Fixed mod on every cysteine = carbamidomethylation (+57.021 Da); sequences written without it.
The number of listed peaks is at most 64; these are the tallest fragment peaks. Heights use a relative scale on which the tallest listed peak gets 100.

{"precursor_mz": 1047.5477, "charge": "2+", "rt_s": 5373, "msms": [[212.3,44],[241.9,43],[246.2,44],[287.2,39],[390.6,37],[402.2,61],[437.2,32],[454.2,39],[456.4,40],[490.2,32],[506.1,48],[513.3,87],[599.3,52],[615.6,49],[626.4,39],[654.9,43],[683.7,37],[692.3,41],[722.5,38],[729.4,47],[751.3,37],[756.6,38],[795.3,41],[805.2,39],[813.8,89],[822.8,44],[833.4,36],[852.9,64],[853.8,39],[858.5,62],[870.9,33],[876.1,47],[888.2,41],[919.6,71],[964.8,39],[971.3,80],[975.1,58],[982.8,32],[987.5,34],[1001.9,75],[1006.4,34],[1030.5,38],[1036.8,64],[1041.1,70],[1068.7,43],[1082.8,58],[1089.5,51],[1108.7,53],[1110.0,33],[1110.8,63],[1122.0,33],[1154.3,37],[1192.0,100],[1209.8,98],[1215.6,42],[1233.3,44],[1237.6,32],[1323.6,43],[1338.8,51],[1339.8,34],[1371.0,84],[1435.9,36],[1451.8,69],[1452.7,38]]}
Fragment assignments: y9 858.5, y11 +HL 1108.7, y12 +T 1209.8, y13 +E 1338.8, y14 +L 1451.8, b2 +MN 246.2, b7 756.6, b5-17 513.3, b4 or y4 402.2, y13 isotope 1339.8, y14 isotope 1452.7
Sequences that fit:
* MNVGQILETHLGWAAAGLGR, 90%
Modified residues: none | Formula: C92H148N28O26S | Calculated monoisotopic mass: 2093.0840 Da | Precursor error: -1.5 ppm | Matched intensity: 20% | Bonds covered: 6 of 19 | Protein match: DNA-directed RNA polymerase subunit beta (rpoB, A9W8N8) | Location: 1127-1146 | Taxon: Methylorubrum extorquens | Order not shown by the fragments: M1-N2, V3-I6, H10-L11, G12-R20

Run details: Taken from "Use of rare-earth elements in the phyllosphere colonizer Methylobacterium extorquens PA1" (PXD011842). In terms of species, the sample is from Methylorubrum extorquens PA1. The sample: strain: PA1; material: bacterial cells. The sample was digested using trypsin. Fragmentation: HCD; instrument: Orbitrap Fusion. Fragment m/z values are accurate only to about 0.5.